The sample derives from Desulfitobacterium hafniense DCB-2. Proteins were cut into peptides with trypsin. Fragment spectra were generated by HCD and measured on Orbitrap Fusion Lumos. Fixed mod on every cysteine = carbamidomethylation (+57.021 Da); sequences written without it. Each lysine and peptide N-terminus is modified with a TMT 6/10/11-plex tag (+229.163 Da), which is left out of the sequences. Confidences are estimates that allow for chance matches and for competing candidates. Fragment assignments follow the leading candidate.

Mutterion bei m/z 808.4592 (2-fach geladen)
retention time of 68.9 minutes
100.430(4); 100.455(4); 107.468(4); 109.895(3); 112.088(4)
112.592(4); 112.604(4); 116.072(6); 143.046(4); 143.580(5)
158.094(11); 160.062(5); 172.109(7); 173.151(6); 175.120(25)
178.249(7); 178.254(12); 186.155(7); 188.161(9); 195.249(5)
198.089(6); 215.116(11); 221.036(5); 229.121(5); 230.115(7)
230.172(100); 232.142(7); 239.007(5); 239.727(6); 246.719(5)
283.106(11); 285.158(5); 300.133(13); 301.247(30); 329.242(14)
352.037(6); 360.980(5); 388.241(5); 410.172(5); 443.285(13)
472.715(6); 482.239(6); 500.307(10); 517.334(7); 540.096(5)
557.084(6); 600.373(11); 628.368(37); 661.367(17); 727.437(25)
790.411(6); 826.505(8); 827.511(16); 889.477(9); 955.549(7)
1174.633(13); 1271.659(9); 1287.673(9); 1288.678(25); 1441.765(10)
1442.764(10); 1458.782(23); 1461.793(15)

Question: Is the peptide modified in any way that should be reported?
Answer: No modification to report.

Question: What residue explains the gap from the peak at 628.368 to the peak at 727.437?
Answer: The observed gap, 99.069, agrees with the residue mass of valine (V), 99.068.

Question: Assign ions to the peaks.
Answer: 230.172 [cleaved tag]; 628.368 [b4]; 301.247 [a1]; 727.437 [b5]; 175.120 [y1]; 661.367 [y6]; 329.242 [b1]; 300.133 [internal NGQ]; 443.285 [b2]; 158.094 [y1-NH3]; 600.373 [a4]; 215.116 [y2-NH3]; 500.307 [b3]; 889.477 [y8]; 1287.673 [y12]; 826.505 [b6]; 955.549 [b7]; 232.142 [y2]; 790.411 [y7]; 285.158 [internal GQV]; 112.088 [imm R-NH3]

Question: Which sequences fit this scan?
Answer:
1) VNGQVVETQSLGR: near certain

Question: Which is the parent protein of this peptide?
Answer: VanW family protein (Dhaf_4437, B8FVP0), residues 418 to 430.

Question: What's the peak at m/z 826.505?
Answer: It is b6 at m/z 826.505: the first 6 residues (VNGQVV), charge 1+.